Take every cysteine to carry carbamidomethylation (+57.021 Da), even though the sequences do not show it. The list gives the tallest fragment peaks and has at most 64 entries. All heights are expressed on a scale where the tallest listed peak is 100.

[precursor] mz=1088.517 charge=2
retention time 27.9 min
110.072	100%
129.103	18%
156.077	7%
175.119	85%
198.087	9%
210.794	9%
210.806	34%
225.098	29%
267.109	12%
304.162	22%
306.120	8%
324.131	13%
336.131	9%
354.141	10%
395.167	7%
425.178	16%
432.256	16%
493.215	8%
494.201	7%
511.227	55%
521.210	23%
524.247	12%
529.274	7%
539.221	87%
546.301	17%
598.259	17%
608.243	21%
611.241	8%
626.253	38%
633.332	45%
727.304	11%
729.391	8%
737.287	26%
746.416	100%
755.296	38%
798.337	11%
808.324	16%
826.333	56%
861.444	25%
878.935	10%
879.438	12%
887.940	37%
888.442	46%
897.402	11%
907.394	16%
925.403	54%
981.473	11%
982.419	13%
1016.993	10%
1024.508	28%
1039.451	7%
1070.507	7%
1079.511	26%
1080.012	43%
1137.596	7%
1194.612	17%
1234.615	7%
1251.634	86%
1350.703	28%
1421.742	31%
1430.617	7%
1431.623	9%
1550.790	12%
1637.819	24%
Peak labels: y1+ at 175.119; y2+ at 304.162; y3+ at 432.256; y4+ at 546.301; y5+ at 633.332; y6+ at 746.416; y7+ at 861.444; y8+ at 1024.508; y9+ at 1137.596; y10+ at 1194.612; y11+ at 1251.634; y12+ at 1350.703; y13+ at 1421.742; y14+ at 1550.790; y15+ at 1637.819; y16++ at 887.940; b6+ at 539.221; b7+ at 626.253; b8+ at 755.296; b9+ at 826.333; b10+ at 925.403; b11+ at 982.419; b12+ at 1039.451; b15+ at 1430.617; y4-NH3+ at 529.274; y6-NH3+ at 729.391; y11-NH3+ at 1234.615; y16-H2O++ at 878.935; b3-H2O+ at 198.087; b6-H2O+ at 521.210; b7-H2O+ at 608.243; b8-H2O+ at 737.287; b9-H2O+ at 808.324; b10-H2O+ at 907.394; a6+ at 511.227; a7+ at 598.259; a8+ at 727.304; a9+ at 798.337; a10+ at 897.402; p-H2O++ at 1079.511; p-NH3++ at 1080.012; int HS at 225.098; int EH at 267.109; int GEH-H2O at 306.120; int GEH at 324.131; int EHS-H2O at 336.131; int EHS at 354.141; int AGEH at 395.167; int HSEA at 425.178; imm H at 110.072; y16-H2O++ isotope at 879.438; y16++ isotope at 888.442; b15+ isotope at 1431.623
Candidate: GSAGEHSEAVGGLYDISNKER
Estimated confidence: 0.99
PTMs: none
Formula: C90H142N28O35
Share of listed intensity explained: 92%
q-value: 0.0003
Measured neutral mass: 2175.019 Da

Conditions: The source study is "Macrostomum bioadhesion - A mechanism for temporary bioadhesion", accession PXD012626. In terms of species, the sample is from Macrostomum lignano. The sample: strain: DV1. enzyme=trypsin. The peptide ions were fragmented by HCD; the mass spectrometer was Q Exactive.